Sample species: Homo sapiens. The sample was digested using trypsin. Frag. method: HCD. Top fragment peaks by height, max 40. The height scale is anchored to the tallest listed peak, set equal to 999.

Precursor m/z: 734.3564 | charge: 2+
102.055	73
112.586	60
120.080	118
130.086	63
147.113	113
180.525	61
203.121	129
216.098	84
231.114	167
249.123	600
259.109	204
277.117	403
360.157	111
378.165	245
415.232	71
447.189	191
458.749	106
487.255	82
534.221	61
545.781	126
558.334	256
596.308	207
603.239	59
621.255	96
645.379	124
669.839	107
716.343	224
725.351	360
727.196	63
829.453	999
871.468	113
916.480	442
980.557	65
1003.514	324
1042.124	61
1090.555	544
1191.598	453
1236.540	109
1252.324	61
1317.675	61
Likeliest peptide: (+42.01)-SFTSSSPSSPSRAK
Posterior probability: 99%
PTMs: acetylation on the N-terminus
Calculated mass: 1466.7001 Da
Cleavages seen: 9 of 13
Species: Homo sapiens
Measured neutral mass: 1466.698 Da
Residues whose order the peaks leave open: P7-S8, P10-A13
Explained peaks: 102.06 = a1; 120.08 = imm. F; 130.09 = y1-NH3; 147.11 = y1; 249.12 = a2; 259.11 = b2-H2O; 277.12 = b2; 360.16 = b3-H2O; 378.17 = b3; 415.23 = y8++; 447.19 = b4-H2O; 458.75 = y9++; 534.22 = b5-H2O; 545.78 = y11++; 558.33 = y5; 596.31 = y12++; 621.26 = b6-H2O; 645.38 = y6; 669.84 = y13++; 725.35 = precursor-H2O++; 829.45 = y8; 916.48 = y9; 1003.51 = y10; 1090.56 = y11; 1191.60 = y12